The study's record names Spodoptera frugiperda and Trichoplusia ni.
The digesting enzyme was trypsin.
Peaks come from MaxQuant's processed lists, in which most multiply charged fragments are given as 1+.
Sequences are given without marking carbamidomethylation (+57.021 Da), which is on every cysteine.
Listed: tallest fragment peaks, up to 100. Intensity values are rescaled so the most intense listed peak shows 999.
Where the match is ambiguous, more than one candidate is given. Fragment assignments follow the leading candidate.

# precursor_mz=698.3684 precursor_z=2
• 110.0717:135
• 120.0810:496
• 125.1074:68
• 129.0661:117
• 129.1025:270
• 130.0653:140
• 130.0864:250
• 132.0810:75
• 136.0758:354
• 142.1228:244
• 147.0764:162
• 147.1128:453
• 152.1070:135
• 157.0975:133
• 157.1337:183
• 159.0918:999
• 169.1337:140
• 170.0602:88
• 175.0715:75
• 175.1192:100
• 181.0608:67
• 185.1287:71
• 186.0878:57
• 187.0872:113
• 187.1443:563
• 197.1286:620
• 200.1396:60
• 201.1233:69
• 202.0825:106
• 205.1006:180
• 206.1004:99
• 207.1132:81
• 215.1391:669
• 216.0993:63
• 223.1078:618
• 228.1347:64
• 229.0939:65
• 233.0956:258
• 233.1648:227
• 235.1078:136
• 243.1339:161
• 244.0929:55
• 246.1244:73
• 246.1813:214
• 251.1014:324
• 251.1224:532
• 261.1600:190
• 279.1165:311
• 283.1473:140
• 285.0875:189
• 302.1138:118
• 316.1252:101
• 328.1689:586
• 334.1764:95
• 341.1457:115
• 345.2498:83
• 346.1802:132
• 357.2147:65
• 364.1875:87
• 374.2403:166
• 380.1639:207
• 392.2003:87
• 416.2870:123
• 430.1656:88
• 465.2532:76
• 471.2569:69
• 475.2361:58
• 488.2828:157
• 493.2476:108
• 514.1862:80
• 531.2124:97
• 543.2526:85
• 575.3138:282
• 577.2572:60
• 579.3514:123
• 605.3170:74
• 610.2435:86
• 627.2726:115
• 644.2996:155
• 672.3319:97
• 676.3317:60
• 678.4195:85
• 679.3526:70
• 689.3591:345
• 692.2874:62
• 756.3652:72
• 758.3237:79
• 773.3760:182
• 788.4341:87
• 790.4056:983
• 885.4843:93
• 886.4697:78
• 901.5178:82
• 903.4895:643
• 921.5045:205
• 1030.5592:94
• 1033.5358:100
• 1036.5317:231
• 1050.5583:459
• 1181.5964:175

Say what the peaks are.
* 147.1128 = y1
* 374.2403 = y3
* 488.2828 = y4
* 575.3138 = y5
* 689.3591 = y6
* 790.4056 = y7
* 903.4895 = y8
* 1050.5583 = y9
* 1181.5964 = y10
* 215.1391 = b2
* 346.1802 = b3
* 493.2476 = b4
* 129.1025 = y1-H2O
* 130.0864 = y1-NH3
* 357.2147 = y3-NH3
* 471.2569 = y4-NH3
* 672.3319 = y6-NH3
* 773.3760 = y7-NH3
* 885.4843 = y8-H2O
* 886.4697 = y8-NH3
* 1033.5358 = y9-NH3
* 197.1286 = b2-H2O
* 328.1689 = b3-H2O
* 475.2361 = b4-H2O
* 187.1443 = a2
* 465.2532 = a4
* 200.1396 = NI-CO internal
* 202.0825 = NS internal
* 205.1006 = TM-CO internal
* 216.0993 = TN internal
* 228.1347 = NI internal
* 229.0939 = NN internal
* 233.0956 = TM internal
* 233.1648 = FL-CO internal
* 251.1224 = MF-CO internal
* 261.1600 = FL internal
* 279.1165 = MF internal
* 316.1252 = NSN internal
* 380.1639 = TMF internal
* 392.2003 = MFL internal
* 430.1656 = NSNN internal
* 120.0810 = immonium F

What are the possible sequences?
1) LTMFLTNSNNIK	near certain, 99%